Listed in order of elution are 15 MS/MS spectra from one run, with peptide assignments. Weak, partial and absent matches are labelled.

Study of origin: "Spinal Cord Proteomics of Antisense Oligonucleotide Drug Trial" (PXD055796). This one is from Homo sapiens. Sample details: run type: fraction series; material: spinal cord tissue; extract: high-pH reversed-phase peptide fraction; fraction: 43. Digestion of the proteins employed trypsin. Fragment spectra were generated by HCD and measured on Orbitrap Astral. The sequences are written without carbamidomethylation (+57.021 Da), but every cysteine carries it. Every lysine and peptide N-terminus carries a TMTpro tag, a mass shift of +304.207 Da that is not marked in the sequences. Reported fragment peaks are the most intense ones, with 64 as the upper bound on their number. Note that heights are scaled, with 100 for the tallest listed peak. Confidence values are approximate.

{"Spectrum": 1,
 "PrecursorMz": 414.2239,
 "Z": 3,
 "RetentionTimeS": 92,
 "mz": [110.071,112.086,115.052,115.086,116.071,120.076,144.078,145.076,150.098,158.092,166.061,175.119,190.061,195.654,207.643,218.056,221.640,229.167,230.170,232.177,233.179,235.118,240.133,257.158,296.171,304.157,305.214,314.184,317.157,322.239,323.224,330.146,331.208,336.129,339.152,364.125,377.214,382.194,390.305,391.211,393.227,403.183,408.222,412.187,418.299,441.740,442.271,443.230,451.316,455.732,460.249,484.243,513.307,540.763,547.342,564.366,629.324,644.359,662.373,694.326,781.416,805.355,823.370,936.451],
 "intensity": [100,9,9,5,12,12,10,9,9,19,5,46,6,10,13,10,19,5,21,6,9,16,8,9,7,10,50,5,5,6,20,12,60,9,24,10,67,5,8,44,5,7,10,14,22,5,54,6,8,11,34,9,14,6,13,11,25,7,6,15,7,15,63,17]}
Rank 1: IEN[Ammonia-loss]HEGVR
How sure: more likely than not
Interpreted peaks: immonium H (110.071), immonium R-NH3 (112.086), y1-NH3 (158.092), y1 (175.119), y2-NH3 (257.158), intact tag (305.214), y3-NH3 (314.184), y3 (331.208), y6-NH3 2+ (339.152), int. EN[Ammonia-loss]H (364.125), a1 (390.305), b4 2+ (391.211), y7-H2O 2+ (403.183), precursor-H2O 3+ (408.222), y7 2+ (412.187), b1 (418.299), y4-NH3 (443.230), b5 2+ (455.732), y4 (460.249), b6 2+ (484.243), b2 (547.342), b3 (644.359), y6 (694.326), b4 (781.416), y7-H2O (805.355), y7 (823.370)

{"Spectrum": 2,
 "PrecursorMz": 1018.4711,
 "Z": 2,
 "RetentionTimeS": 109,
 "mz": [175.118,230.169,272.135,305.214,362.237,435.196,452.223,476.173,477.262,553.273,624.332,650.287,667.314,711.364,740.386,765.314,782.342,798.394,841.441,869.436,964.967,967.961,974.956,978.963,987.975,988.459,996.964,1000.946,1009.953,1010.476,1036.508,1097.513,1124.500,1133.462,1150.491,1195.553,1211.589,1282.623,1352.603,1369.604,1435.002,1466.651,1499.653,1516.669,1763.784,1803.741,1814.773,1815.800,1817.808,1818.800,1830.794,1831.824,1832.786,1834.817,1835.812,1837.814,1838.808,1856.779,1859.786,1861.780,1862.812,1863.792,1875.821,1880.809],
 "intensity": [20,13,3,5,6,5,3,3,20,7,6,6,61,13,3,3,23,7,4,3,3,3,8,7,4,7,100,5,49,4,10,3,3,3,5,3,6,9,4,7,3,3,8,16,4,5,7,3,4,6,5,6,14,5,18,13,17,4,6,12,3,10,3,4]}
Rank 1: GDFSSANNR[Deamidated]DNTYNR
How sure: about even
Competing matches: GDFSSANN[Deamidated]RDNTYNR (less likely); GDFSSAN[Deamidated]NRDNTYNR (less likely)
Positional isomers that this scan does not fully resolve.
Taxon: Homo sapiens
Interpreted peaks, taking the likeliest candidate: y1 (175.118), y2-NH3 (272.135), intact tag (305.214), b1 (362.237), y3-NH3 (435.196), y3 (452.223), b2 (477.262), y4 (553.273), b3 (624.332), y5-NH3 (650.287), y5 (667.314), b4 (711.364), y6-NH3 (765.314), y6 (782.342), b5 (798.394), a6 (841.441), b6 (869.436), precursor-NH3 2+ (1009.953), b8 (1097.513), y9-NH3 (1150.491), b10-NH3 (1352.603), b11-NH3 (1466.651)

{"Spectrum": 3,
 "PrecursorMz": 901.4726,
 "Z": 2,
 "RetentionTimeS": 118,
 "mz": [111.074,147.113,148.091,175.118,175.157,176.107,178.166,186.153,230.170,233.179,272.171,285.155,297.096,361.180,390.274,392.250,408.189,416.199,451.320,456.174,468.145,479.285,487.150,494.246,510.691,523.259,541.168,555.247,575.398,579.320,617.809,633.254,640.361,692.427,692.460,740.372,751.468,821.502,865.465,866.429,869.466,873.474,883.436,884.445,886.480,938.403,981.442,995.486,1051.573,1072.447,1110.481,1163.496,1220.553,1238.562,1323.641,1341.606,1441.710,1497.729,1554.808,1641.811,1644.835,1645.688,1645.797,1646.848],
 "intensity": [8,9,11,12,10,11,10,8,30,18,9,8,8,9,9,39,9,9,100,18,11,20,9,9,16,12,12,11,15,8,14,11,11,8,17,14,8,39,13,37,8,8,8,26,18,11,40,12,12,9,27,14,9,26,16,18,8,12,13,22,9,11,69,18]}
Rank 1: SSQGSDDEQIK
How sure: almost certain
Molecular formula: C62[13C]14H126N16[15N]4O29; Monoisotopic mass: 1800.9351 Da; Matched intensity: 34%; Cleavages seen: 8 of 10; Taxon: Homo sapiens; Specificity: one end was not made by the enzyme
Interpreted peaks: b1 (392.250), y1 (451.320), b2 (479.285), y3 (692.460), y4 (821.502), b6 (866.429), b7 (981.442), y6 (1051.573), b8 (1110.481), b9-H2O (1220.553), b9 (1238.562)

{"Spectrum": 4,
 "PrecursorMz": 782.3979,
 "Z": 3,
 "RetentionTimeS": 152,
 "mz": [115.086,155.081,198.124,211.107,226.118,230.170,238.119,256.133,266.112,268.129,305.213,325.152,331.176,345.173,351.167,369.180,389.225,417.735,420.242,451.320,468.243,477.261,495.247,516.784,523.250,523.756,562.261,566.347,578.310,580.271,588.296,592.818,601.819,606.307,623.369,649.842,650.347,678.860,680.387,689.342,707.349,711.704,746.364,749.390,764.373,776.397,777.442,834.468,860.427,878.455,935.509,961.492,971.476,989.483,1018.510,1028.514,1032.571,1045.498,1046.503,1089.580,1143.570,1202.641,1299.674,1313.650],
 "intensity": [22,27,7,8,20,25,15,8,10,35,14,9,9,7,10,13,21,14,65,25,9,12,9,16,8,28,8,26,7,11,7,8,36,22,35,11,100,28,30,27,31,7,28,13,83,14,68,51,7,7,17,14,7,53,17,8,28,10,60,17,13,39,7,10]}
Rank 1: not identified

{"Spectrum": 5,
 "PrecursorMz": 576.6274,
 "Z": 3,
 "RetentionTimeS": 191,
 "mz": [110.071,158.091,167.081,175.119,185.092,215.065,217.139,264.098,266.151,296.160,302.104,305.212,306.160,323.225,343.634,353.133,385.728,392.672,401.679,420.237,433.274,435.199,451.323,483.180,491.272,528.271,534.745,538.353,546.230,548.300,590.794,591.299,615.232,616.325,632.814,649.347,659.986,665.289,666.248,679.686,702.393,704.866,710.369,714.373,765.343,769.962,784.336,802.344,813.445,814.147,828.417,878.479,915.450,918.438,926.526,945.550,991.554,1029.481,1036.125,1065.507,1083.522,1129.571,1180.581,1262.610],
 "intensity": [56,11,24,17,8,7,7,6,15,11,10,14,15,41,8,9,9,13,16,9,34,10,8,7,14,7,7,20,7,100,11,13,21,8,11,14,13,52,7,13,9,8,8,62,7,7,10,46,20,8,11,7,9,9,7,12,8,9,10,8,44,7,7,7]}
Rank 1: QDPS[Dehydrated]VLHTEEMR
How sure: highly likely
Molecular formula: C67[13C]7H119N19[15N]2O24S; Monoisotopic mass: 1726.8633 Da; Matched intensity: 61%; Cleavages seen: 10 of 11
Interpreted peaks: immonium H (110.071), y1-NH3 (158.091), int. PS[Dehydrated] (167.081), y1 (175.119), int. PS[Dehydrated]V (266.151), intact tag (305.212), y2 (306.160), y6-H2O 2+ (392.672), y6 2+ (401.679), b1 (433.274), y3 (435.199), y4-H2O (546.230), b2 (548.300), y10 2+ (590.794), y10 2+ 13C (591.299), y5 (665.289), b4 (714.373), y6-H2O (784.336), y6 (802.344), b5 (813.445), y7 (915.450), b6 (926.526), y9-H2O (1065.507), y9 (1083.522), y10 (1180.581)

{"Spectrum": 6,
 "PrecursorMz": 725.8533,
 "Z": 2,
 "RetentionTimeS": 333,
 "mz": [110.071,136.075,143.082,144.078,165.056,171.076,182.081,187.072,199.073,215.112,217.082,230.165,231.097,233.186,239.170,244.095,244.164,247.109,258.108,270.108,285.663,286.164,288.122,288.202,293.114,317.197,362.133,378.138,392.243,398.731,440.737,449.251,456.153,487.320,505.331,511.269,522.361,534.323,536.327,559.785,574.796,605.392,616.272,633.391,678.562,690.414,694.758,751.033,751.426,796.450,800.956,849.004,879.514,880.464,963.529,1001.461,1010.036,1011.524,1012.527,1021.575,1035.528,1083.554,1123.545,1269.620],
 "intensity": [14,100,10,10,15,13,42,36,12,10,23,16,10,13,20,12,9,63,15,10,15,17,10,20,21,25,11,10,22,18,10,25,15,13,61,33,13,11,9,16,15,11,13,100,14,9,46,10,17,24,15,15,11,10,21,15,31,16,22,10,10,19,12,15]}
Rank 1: SIQYTDAGEY
How sure: almost certain
Molecular formula: C58[13C]7H96N12[15N]2O23; Monoisotopic mass: 1449.6948 Da; Matched intensity: 37%; Cleavages seen: 7 of 9; Taxon: Homo sapiens; Specificity: one end was not made by the enzyme
Interpreted peaks: immonium Y (136.075), y1 (182.081), int. AGE (258.108), y2-H2O (293.114), b1 (392.243), b2-H2O (487.320), b2 (505.331), a3 (605.392), b3 (633.391), b4 (796.450), b5-NH3 (880.464), b6 (1012.527), b7 (1083.554), b8-NH3 (1123.545), b9 (1269.620)

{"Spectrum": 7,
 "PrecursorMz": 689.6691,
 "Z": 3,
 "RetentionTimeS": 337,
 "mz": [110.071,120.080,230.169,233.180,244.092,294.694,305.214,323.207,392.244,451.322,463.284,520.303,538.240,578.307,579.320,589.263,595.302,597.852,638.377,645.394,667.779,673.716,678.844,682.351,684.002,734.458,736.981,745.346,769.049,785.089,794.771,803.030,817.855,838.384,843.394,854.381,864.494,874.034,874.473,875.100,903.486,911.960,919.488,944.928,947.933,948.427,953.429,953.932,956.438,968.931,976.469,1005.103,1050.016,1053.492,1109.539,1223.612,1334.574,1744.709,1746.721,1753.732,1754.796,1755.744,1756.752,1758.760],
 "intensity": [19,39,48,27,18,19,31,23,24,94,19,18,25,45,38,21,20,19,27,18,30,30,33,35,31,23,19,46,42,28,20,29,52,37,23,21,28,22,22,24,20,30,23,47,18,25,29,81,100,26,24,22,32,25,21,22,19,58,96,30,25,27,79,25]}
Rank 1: SADCSVEEEPWK + a sodium ion in place of a proton (+21.982 Da) (site open)
How sure: highly likely
Taxon: Homo sapiens
Interpreted peaks: intact tag (305.214), b1 (392.244), y1 (451.322), b2 (463.284), b3 (578.307), precursor-NH3 3+ (684.002), y3 (734.458), y9 2+ (745.346), y11 2+ (838.384), b7 (1053.492)

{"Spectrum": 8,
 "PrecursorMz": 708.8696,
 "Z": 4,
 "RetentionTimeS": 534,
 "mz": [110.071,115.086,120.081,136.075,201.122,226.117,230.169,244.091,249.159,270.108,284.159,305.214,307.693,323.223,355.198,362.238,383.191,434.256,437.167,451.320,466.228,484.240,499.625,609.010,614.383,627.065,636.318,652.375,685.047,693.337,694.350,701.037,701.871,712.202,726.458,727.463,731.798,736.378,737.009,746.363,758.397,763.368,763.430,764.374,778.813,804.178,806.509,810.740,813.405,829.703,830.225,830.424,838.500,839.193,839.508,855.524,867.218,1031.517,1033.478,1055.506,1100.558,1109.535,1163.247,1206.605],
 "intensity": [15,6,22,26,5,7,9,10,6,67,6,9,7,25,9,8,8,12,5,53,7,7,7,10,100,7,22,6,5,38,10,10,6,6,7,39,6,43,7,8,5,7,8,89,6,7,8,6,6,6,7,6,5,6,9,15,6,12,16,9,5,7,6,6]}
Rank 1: ESDGAPGDLTSLEN[Deamidated]ERQIYK at M+1
How sure: more likely than not
Competing matches: ESDGAPGDLTSLENERQIYK at M+2 (less likely)
The extra dalton could be deamidation or an isotope peak.
Taxon: Homo sapiens
Interpreted peaks, taking the likeliest candidate: immonium Y (136.075), int. SL (201.122), int. GAP (226.117), int. DGA (244.091), int. PGD (270.108), intact tag (305.214), y2 2+ (307.693), int. PGDL (383.191), b1 (434.256), y1 (451.320), int. PGDLT (484.240), y2 (614.383), b3 (636.318), b4 (693.337), y3 (727.463), a5 (736.378), b5-H2O (746.363), b5 (764.374), y4-NH3 (838.500), y4-NH3 13C (839.508), y4 (855.524), b8 (1033.478), b18 2+ (1109.535)

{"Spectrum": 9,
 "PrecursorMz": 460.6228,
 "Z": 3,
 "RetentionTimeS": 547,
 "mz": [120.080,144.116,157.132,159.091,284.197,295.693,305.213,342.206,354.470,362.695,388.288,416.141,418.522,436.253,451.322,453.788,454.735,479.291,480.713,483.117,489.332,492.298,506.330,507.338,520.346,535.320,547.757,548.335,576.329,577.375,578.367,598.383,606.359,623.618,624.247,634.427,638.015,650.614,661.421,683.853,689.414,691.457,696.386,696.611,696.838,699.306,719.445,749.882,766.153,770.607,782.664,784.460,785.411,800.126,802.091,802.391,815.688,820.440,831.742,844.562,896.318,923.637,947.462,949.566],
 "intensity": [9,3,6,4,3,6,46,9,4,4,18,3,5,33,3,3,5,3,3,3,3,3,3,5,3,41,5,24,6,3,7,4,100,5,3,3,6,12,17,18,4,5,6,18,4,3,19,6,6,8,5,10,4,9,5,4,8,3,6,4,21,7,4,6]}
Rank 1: MVALLN[Ammonia-loss]K
How sure: more likely than not
Interpreted peaks: int. VAL (284.197), intact tag (305.213), b1 (436.253), y1 (451.322), b2 (535.320), y2 (548.335), a3 (578.367), b3 (606.359), y3 (661.421), b4 (719.445)

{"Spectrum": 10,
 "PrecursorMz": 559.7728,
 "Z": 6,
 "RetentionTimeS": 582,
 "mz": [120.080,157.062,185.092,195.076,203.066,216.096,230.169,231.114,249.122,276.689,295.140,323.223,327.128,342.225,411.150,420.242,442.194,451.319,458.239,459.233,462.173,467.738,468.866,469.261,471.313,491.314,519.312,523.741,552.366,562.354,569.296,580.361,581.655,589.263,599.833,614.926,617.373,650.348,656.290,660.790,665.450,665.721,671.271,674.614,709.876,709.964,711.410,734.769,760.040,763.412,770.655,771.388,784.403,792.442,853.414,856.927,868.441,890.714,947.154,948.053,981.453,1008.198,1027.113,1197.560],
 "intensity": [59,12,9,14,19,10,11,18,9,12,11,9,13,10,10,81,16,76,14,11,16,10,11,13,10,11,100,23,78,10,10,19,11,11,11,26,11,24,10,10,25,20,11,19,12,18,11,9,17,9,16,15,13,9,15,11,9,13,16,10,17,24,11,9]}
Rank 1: DVMSDETNNEETESPSQEFVNITK at M+2
How sure: highly likely
Molecular formula: C128[13C]14H225N31[15N]4O55S; Monoisotopic mass: 3350.5957 Da; Matched intensity: 48%; Cleavages seen: 7 of 23; Taxon: Homo sapiens
Interpreted peaks: immonium F (120.080), int. SP (185.092), int. SD (203.066), int. TN (216.096), int. VM (231.114), y2 2+ (276.689), b1 (420.242), int. PSQE (442.194), y1 (451.319), a2 (491.314), b2 (519.312), y2 (552.366), int. PSQEF (589.263), b3 (650.348), y3 (665.450), b6 (981.453)

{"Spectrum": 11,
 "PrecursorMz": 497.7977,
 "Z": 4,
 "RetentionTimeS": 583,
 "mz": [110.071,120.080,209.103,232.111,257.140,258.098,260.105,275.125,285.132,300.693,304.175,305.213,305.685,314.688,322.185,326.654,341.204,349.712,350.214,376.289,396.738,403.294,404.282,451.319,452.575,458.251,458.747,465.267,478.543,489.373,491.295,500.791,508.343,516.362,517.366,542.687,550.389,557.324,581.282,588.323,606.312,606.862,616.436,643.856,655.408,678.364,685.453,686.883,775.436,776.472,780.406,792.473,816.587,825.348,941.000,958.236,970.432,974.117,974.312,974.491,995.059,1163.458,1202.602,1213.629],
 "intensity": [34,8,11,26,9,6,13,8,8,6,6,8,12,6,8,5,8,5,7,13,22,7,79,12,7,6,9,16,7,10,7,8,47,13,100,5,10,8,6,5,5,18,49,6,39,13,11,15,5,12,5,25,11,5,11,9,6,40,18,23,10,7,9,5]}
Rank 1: VLVCVLAHHFGK
How sure: almost certain
Molecular formula: C80[13C]14H152N20[15N]4O20S; Monoisotopic mass: 1987.1687 Da; Matched intensity: 67%; Cleavages seen: 11 of 11; Taxon: Homo sapiens; Specificity: one end was not made by the enzyme
Interpreted peaks: immonium H (110.071), immonium F (120.080), int. AH (209.103), int. VC-CO (232.111), int. HF-CO (257.140), int. VC (260.105), int. HH (275.125), int. HF (285.132), intact tag (305.213), int. LAH (322.185), a1 (376.289), y4 2+ (396.738), b1 (404.282), y1 (451.319), y9 3+ (458.251), y5 2+ (465.267), a2 (489.373), y6 2+ (500.791), y2 (508.343), b2 (517.366), y7 2+ (557.324), y8 2+ (606.862), b3 (616.436), y3 (655.408), y9-NH3 2+ (678.364), y9 2+ (686.883), y4-NH3 (775.436), b4 (776.472), y4 (792.473)

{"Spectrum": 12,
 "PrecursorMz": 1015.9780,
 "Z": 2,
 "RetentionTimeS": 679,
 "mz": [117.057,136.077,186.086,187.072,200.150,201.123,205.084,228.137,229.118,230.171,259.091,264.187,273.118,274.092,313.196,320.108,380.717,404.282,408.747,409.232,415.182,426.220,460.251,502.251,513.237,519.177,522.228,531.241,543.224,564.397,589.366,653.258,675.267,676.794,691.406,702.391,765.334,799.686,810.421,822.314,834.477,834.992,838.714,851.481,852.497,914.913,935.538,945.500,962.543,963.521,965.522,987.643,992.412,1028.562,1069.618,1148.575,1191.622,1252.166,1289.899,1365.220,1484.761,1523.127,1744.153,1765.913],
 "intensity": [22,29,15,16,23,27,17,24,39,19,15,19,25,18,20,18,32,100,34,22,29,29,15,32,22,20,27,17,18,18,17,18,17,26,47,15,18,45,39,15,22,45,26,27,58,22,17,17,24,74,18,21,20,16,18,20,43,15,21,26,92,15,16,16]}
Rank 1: VWTSGQVEEYDLDAD
How sure: more likely than not
Interpreted peaks: immonium Y (136.077), y2-H2O (187.072), y2 (205.084), int. SGQ (273.118), y3 (320.108), b1 (404.282), y4-H2O (415.182), b3 (691.406), y7-H2O (822.314), b6-H2O (945.500), b6 (963.521), b8 (1191.622)

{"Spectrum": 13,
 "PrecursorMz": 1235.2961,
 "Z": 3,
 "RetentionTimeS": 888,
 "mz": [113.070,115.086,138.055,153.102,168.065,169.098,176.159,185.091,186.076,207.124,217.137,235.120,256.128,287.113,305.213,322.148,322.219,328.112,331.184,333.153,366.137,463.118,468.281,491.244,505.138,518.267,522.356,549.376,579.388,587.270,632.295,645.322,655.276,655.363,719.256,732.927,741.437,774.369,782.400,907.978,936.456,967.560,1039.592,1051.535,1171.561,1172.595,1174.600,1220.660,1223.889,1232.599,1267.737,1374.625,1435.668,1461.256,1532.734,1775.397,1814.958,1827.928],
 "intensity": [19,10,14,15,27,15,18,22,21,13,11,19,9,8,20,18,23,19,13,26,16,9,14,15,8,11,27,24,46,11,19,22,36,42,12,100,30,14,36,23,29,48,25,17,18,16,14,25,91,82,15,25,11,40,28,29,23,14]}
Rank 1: SNFEPFFMMIATPAPHSPWTAAPQYQK at M+1
How sure: about even
Interpreted peaks: intact tag (305.213), y2 (579.388), b4 (782.400), y13 2+ (907.978), y5 (967.560), b9 (1435.668), y23 2+ (1461.256), y13 (1814.958)

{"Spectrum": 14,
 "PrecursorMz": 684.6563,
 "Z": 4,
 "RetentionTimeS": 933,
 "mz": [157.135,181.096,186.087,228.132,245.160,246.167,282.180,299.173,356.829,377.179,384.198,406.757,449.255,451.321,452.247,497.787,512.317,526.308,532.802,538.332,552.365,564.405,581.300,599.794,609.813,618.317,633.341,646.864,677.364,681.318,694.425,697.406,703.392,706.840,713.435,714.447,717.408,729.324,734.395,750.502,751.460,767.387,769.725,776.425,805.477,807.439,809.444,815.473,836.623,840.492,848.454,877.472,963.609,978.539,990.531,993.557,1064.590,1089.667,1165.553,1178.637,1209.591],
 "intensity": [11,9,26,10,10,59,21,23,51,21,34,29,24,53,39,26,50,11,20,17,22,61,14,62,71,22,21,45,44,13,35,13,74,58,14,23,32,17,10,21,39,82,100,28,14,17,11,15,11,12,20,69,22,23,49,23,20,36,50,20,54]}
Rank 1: M[Oxidation]ISDLIAGGIQPLQNLSVLK at M+1
How sure: highly likely
Molecular formula: C110[13C]14H214N26[15N]4O35S; Monoisotopic mass: 2733.5960 Da; Matched intensity: 21%; Cleavages seen: 8 of 19; Taxon: Homo sapiens
Interpreted peaks: y1 (451.321), b1 (452.247), y2 (564.405), b4-CH4SO (703.392), y10-H2O 2+ (713.435), y4 (750.502), b4 (767.387), b6 (993.557), b7 (1064.590), b9 (1178.637)

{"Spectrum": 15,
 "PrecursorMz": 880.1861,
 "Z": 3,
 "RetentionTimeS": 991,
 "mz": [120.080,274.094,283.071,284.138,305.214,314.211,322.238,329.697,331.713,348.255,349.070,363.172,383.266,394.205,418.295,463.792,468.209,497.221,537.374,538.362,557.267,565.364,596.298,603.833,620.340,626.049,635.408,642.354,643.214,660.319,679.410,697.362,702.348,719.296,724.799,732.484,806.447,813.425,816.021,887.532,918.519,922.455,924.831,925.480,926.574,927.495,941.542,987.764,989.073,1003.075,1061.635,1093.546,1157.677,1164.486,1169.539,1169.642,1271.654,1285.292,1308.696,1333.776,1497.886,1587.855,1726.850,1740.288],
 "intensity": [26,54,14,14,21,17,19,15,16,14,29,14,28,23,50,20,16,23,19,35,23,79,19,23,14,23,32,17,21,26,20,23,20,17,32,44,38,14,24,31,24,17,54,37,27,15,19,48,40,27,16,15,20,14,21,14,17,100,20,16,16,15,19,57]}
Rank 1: LFPPWIKPADTEPPPLLV
How sure: more likely than not
Interpreted peaks: immonium F (120.080), intact tag (305.214), b1 (418.295), a2 (537.374), y5 (538.362), b2 (565.364), y6 (635.408), b10 2+ (887.532), y15 2+ (989.073)